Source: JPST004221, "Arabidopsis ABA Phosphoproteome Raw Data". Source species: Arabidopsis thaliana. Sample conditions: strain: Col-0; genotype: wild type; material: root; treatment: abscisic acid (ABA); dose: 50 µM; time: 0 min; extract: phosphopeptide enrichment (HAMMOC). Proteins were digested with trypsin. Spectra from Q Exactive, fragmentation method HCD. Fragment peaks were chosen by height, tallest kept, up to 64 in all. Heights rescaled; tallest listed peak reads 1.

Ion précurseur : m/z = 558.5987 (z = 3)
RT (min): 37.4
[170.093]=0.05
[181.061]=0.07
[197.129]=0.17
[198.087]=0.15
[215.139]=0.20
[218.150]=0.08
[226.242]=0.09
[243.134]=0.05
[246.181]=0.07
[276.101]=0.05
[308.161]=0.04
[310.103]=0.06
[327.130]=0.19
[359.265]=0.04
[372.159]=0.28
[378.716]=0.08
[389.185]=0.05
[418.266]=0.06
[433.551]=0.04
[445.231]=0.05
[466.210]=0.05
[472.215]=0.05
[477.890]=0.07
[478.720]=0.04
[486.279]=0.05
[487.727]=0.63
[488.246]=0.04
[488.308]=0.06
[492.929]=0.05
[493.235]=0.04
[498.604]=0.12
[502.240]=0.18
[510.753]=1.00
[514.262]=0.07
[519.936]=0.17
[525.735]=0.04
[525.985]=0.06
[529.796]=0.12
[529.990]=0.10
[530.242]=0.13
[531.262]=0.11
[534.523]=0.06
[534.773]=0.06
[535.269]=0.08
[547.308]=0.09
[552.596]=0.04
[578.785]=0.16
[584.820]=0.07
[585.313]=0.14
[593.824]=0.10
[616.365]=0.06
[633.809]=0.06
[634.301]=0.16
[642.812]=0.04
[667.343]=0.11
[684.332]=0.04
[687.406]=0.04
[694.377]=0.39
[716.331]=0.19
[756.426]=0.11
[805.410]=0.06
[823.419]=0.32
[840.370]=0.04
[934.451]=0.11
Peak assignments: 246.181 [y2] | 359.265 [y3] | 488.308 [y4] | 616.365 [y5] | 687.406 [y6] | 535.269 [y9++] | 578.785 [y10++] | 642.812 [y11++] | 716.331 [y12++] | 477.890 [y12+++] | 243.134 [b2] | 756.426 [y7-H3PO4] | 378.716 [y7-H3PO4++] | 486.279 [y9-H3PO4++] | 529.796 [y10-H3PO4++] | 593.824 [y11-H3PO4++] | 633.809 [y11-H2O++] | 634.301 [y11-NH3++] | 667.343 [y12-H3PO4++] | 684.332 [y12-CH4SO++] | 372.159 [b3-H2O] | 215.139 [a2] | 552.596 [parent-H2O+++] | 389.185 [IM(+15.99)Q internal]
Match: EIM(+15.99)QSSKS(+79.97)AQELVK
Match probability: 85%
Other possibilities: EIM(+15.99)QSS(+79.97)KSAQELVK (prob. 10%)
PTMs: oxidation on M3 and phosphorylation on S8; Elemental formula: C66H117N18O28PS; Precursor mass error: -0.0 ppm; Bond coverage: 9 of 13; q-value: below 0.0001; Precursor neutral mass: 1672.774 Da